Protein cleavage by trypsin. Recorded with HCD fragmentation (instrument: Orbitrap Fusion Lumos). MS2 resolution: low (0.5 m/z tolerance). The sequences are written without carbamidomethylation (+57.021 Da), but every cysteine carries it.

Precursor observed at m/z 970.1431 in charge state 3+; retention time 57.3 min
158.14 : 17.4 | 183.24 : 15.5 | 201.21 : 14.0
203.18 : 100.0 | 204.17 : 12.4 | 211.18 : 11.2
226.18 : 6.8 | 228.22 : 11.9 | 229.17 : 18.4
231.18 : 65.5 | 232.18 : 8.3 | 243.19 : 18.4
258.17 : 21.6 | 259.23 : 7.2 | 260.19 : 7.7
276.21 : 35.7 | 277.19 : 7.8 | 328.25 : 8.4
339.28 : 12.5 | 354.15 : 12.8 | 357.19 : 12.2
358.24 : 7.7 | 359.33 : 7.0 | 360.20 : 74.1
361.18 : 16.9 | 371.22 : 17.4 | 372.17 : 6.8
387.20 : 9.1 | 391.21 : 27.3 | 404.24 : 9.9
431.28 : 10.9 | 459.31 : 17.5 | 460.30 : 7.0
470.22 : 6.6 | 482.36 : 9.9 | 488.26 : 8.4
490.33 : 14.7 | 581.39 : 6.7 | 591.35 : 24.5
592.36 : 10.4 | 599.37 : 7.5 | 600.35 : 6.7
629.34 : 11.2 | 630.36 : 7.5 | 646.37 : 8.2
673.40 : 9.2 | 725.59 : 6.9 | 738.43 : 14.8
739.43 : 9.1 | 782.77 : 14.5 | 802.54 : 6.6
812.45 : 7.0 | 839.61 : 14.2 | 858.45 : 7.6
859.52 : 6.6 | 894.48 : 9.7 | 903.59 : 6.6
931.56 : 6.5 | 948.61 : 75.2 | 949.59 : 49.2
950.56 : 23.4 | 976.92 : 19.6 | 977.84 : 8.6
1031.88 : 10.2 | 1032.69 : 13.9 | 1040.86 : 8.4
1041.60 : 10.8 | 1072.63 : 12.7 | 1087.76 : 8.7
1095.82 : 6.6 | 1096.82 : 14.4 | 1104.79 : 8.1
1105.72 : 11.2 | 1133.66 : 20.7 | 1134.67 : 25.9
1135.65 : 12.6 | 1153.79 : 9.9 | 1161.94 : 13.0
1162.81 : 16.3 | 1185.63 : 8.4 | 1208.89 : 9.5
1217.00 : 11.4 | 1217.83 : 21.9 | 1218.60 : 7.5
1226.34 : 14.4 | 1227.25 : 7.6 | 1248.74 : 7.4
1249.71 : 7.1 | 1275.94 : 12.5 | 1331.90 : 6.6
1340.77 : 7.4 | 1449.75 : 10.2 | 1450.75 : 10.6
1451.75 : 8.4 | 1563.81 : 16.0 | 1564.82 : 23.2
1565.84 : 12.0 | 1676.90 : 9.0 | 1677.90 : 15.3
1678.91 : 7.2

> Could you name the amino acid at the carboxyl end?
K = lysine.

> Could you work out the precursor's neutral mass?
2907.407 Da, where the mass equals 3 times (m/z − 1.00728).

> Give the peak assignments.
  276.21 y2 +EK
  391.21 y3 +D
  490.33 y4 +V
  591.35 y5 +T
  738.43 y6 +F
  948.61 y8 +PL
  1133.66 y10 +GK
  1248.74 y11 +D
  1449.75 y13 +SN
  725.59 y13(2+)
  1563.81 y14 +N
  782.77 y14(2+)
  1676.90 y15 +I
  976.92 y17(2+) +FQ
  1040.86 y18(2+) +Q
  1104.79 y19(2+) +Q
  1161.94 y20(2+) +N
  231.18 b2 +MV
  360.20 b3 +E
  459.31 b4 +V
  258.17 y2-H2O
  931.56 y8-NH3
  1095.82 y19-H2O(2+)
  812.45 b7-NH3
  203.18 a2
  431.28 a4
  361.18 b3 M+1
  460.30 b4 M+1
  592.36 y5 M+1
  739.43 y6 M+1
  949.59 y8 M+1
  1249.71 y11 M+1
  1450.75 y13 M+1

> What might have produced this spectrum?
* MVEVQNQQFQINSNDGKPLFTVDEK (prob. 0.99)